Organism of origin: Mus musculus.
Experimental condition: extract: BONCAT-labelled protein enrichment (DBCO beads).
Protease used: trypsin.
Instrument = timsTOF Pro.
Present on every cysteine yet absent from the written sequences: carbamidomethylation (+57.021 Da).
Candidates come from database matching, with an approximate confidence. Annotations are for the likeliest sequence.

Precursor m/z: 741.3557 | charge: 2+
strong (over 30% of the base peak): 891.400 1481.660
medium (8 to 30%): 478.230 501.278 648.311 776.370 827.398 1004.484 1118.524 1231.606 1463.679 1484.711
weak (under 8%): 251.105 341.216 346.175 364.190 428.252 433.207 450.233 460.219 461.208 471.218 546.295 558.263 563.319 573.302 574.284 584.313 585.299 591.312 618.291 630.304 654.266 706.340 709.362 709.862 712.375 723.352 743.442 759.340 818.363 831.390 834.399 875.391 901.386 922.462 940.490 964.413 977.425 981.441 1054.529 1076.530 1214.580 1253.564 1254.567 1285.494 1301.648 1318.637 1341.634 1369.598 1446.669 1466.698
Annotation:
mz,ion
501.278,y(4)+
648.311,y(5)+ +M(ox)
776.370,y(6)+ +Q
891.400,y(7)+ +D
1004.484,y(8)+ +I
1118.524,y(9)+ +N
1231.606,y(10)+ +I
1318.637,y(11)+ +S
251.105,b(2)+ +YS
364.190,b(3)+ +I
478.230,b(4)+ +N
591.312,b(5)+ +I
706.340,b(6)+ +D
834.399,b(7)+ +Q
981.441,b(8)+ +M(ox)
584.313,y(5)-CH4SO+
630.304,y(5)-H2O+
712.375,y(6)-CH4SO+
759.340,y(6)-NH3+
827.398,y(7)-CH4SO+
940.490,y(8)-CH4SO+
1054.529,y(9)-CH4SO+
1214.580,y(10)-NH3+
346.175,b(3)-H2O+
460.219,b(4)-H2O+
461.208,b(4)-NH3+
573.302,b(5)-H2O+
574.284,b(5)-NH3+
964.413,b(8)-NH3+
450.233,a(4)+
563.319,a(5)+
709.362,precursor-CH4SO++
341.216,internal INI
428.252,internal SINI
471.218,internal NIDQ
709.862,precursor-CH4SO++ isotope
Best hit: YSINIDQM(ox)PQTR, very strong, 99%
Modified residues: oxidation on M8 | Molecular formula: C62H100N18O22S | Precursor mass error: -0.8 ppm | Matched intensity: 56% | Protein: Adhesion G protein-coupled receptor B1 (Adgrb1, Q3UHD1) | Protein positions: 1363-1374 | Neutral mass: 1480.697 Da | Residues the ladder does not order: P9-R12